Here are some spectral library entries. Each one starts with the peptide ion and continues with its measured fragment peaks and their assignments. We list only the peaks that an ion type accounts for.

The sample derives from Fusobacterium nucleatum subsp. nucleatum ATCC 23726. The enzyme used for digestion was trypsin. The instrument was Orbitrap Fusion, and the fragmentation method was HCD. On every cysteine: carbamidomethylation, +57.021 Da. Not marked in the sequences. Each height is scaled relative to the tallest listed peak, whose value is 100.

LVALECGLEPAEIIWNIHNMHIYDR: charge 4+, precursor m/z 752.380
1611.790(15) = y_12
1498.704(55) = y_11
1312.623(49) = y_10
1198.579(26) = y_9
1085.498(100) = y_8
1011.507(56) = y_16(2+)
1003.000(13) = y_16-17(2+)
985.502(17) = b_9
962.983(16) = y_15(2+)
948.439(65) = y_7
862.941(21) = y_13(2+)
834.396(33) = y_6
806.399(50) = y_12(2+)
749.857(52) = y_11(2+)
743.379(19) = b_7
741.344(17) = y_11-17(2+)
703.354(43) = y_5
656.817(25) = y_10(2+)
599.796(14) = y_9(2+)
566.296(28) = y_4
543.254(36) = y_8(2+)
524.309(13) = internal PAEII
460.188(23) = internal LECG
453.211(32) = y_3
414.214(14) = internal IWN
411.225(60) = internal LEPA
331.144(39) = internal CGL
314.172(26) = internal ALE
301.131(18) = internal WN
298.141(89) = internal EPA
290.082(12) = internal EC
284.198(60) = b_3
243.135(25) = internal LE
227.176(11) = internal II
218.060(18) = internal CG
215.140(18) = internal LE-28
213.161(68) = b_2
201.088(20) = internal AE
199.181(24) = internal II-28
185.165(95) = a_2
185.129(24) = internal AL
175.120(44) = y_1
171.113(11) = internal VA
169.098(31) = internal PA
159.092(25) = imm(W)
157.134(21) = internal AL-28
How sure: 99%

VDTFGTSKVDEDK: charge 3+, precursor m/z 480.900
1125.544(7) = y_10
978.475(34) = y_9
960.464(9) = y_9-18
921.454(10) = y_8
820.406(21) = y_7
733.375(11) = y_6
605.279(25) = y_5
563.277(10) = y_10(2+)
506.211(26) = y_4
489.742(11) = y_9(2+)
461.235(6) = y_8(2+)
391.183(10) = y_3
374.207(7) = internal GTSK
373.173(15) = y_3-18
262.140(32) = y_2
244.130(6) = y_2-18
215.103(23) = b_2
187.108(25) = a_2
147.113(42) = y_1
130.086(30) = y_1-17
129.102(100) = y_1-18
How sure: 99%